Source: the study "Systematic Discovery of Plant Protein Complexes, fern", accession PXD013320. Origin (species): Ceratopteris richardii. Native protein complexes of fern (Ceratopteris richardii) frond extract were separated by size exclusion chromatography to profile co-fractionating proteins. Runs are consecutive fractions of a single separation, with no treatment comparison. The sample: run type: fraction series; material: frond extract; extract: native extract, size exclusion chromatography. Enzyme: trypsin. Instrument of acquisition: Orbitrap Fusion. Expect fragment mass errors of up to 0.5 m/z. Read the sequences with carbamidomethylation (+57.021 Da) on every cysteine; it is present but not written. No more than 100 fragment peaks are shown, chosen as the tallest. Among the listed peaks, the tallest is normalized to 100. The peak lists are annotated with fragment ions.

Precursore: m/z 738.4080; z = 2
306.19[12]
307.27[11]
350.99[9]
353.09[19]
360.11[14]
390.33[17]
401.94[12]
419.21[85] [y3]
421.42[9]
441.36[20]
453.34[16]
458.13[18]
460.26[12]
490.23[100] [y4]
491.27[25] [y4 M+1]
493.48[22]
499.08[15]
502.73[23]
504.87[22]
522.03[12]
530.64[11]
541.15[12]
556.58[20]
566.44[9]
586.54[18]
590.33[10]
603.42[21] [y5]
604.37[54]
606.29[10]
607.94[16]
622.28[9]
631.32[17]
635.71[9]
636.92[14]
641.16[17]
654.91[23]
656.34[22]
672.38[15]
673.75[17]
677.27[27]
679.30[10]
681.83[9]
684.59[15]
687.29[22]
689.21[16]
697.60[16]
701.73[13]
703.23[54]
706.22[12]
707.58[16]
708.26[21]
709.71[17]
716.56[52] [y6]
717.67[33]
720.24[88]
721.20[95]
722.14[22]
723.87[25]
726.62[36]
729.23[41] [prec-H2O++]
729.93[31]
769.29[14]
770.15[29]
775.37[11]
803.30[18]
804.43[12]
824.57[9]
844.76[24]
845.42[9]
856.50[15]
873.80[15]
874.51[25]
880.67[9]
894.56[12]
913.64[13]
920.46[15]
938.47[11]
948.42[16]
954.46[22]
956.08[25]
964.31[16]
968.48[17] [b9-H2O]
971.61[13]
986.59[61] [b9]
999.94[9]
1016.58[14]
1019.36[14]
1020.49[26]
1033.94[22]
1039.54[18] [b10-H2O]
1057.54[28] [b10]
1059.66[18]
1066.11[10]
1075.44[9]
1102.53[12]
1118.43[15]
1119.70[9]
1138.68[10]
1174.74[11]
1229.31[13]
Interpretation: TLEITDSILAPFR
Certainty: 99%
Lower-ranked matches: n/a
Molecular formula: C67H110N16O21
Theoretical neutral mass: 1474.8031 Da
Backbone bonds with an ion: 4 of 12
Residues whose order the peaks leave open: T1-S7, P11-R13